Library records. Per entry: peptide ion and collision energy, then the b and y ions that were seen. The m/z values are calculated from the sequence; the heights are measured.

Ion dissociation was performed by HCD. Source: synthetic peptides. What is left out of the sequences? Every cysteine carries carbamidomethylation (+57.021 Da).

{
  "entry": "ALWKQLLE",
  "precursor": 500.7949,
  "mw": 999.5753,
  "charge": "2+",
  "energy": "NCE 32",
  "mz_array": [853.529, 816.461, 740.445, 630.382, 627.361, 502.287, 499.303, 408.734, 371.208, 314.184, 261.145, 185.128, 148.060],
  "intensity_array": [110, 529, 879, 410, 539, 110, 140, 40, 120, 40, 380, 380, 999],
  "ann": ["b7", "y6", "b6", "y5", "b5", "y4", "b4", "y6(2+)", "b3", "b5(2+)", "y2", "b2", "y1"]
}

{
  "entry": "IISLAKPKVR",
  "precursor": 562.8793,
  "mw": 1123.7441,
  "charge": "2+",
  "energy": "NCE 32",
  "mz_array": [898.583, 811.551, 698.467, 627.430, 506.337, 499.335, 449.795, 349.737, 314.207, 227.175, 175.119],
  "intensity_array": [999, 150, 519, 220, 310, 460, 759, 100, 190, 280, 490],
  "ann": ["y8", "y7", "y6", "y5", "y9(2+)", "y4", "y8(2+)", "y6(2+)", "b3", "b2", "y1"]
}

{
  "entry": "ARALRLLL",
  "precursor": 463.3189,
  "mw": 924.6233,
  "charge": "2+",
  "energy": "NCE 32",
  "mz_array": [698.492, 627.455, 514.371, 427.800, 412.267, 397.772, 341.230, 284.688, 245.186, 228.146, 132.102],
  "intensity_array": [999, 174, 87, 87, 87, 261, 130, 521, 217, 174, 261],
  "ann": ["y6", "y5", "y4", "y7(2+)", "b4", "b7(2+)", "b6(2+)", "b5(2+)", "y2", "b2", "y1"]
}

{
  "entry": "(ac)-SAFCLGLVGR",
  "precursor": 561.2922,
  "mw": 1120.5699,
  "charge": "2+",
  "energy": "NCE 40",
  "mz_array": [992.535, 921.497, 774.429, 614.398, 508.186, 501.314, 444.293, 348.155, 331.209, 232.140, 201.087, 175.119],
  "intensity_array": [20, 130, 679, 659, 30, 999, 140, 220, 210, 300, 50, 250],
  "ann": ["y9", "y8", "y7", "y6", "b4", "y5", "y4", "b3", "y3", "y2", "b2", "y1"]
}

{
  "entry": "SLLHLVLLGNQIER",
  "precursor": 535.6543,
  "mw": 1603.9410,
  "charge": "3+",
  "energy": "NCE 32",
  "mz_array": [1154.689, 1060.651, 1041.605, 946.608, 942.537, 889.587, 829.453, 776.503, 716.369, 663.419, 659.347, 594.859, 564.350, 545.304, 530.829, 451.266, 445.297, 417.246, 415.230, 388.755, 332.213, 330.177, 304.162, 273.156, 201.123, 175.119],
  "intensity_array": [10, 20, 10, 60, 50, 70, 200, 619, 999, 759, 270, 30, 370, 250, 10, 160, 20, 410, 40, 30, 40, 30, 270, 20, 40, 190],
  "ann": ["y10", "b10", "y9", "b9", "y8", "b8", "y7", "b7", "y6", "b6", "y5", "b11(2+)", "b5", "y4", "b10(2+)", "b4", "b8(2+)", "y3", "y7(2+)", "b7(2+)", "b6(2+)", "y5(2+)", "y2", "y4(2+)", "b2", "y1"]
}

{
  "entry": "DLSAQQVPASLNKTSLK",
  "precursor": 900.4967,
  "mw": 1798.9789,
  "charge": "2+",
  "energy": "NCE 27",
  "mz_array": [1413.806, 1285.747, 1157.689, 1058.620, 961.568, 890.531, 842.983, 803.499, 786.441, 742.925, 742.373, 707.407, 690.414, 643.377, 643.305, 576.372, 529.814, 515.246, 448.277, 387.187, 347.229, 316.150, 260.197, 229.118, 147.113],
  "intensity_array": [30, 100, 170, 999, 20, 30, 50, 20, 90, 60, 180, 40, 30, 10, 130, 20, 10, 70, 20, 30, 20, 40, 10, 40, 20],
  "ann": ["y13", "y12", "y11", "y10", "y9", "y8", "y16(2+)", "y7", "y15(2+)", "y14(2+)", "b7", "y13(2+)", "y6", "y12(2+)", "b6", "y5", "y10(2+)", "b5", "y4", "b4", "y3", "b3", "y2", "b2", "y1"]
}

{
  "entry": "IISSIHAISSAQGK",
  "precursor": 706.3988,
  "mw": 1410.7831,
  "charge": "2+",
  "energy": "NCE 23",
  "mz_array": [1265.685, 1208.663, 1185.622, 1098.590, 1080.605, 1011.558, 1009.568, 922.536, 898.474, 835.504, 761.415, 722.420, 690.378, 651.382, 649.857, 633.346, 604.835, 593.315, 577.294, 549.799, 514.324, 506.283, 490.262, 449.741, 403.230, 401.239, 332.193, 314.207, 227.175, 204.134, 147.113],
  "intensity_array": [40, 130, 360, 70, 50, 80, 10, 60, 779, 220, 420, 220, 280, 250, 200, 40, 10, 999, 310, 120, 90, 60, 90, 130, 50, 120, 70, 50, 200, 160, 40],
  "ann": ["b13", "b12", "y12", "y11", "b11", "y10", "b10", "b9", "y9", "b8", "y8", "b7", "y7", "b6", "y13(2+)", "b13(2+)", "b12(2+)", "y12(2+)", "y6", "y11(2+)", "b5", "y10(2+)", "y5", "y9(2+)", "y4", "b4", "y3", "b3", "b2", "y2", "y1"]
}

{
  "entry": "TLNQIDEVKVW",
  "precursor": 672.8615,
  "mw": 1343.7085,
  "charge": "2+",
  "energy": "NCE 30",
  "mz_array": [1140.626, 1130.584, 1041.557, 1016.541, 913.463, 888.483, 814.394, 775.398, 660.372, 622.338, 570.325, 565.796, 531.329, 457.241, 432.261, 329.182, 304.166, 215.139, 205.097],
  "intensity_array": [261, 576, 76, 195, 109, 597, 119, 879, 174, 65, 228, 65, 348, 803, 945, 348, 619, 999, 847],
  "ann": ["b10", "y9", "b9", "y8", "b8", "y7", "b7", "y6", "y5", "y10(2+)", "b5", "y9(2+)", "y4", "b4", "y3", "b3", "y2", "b2", "y1"]
}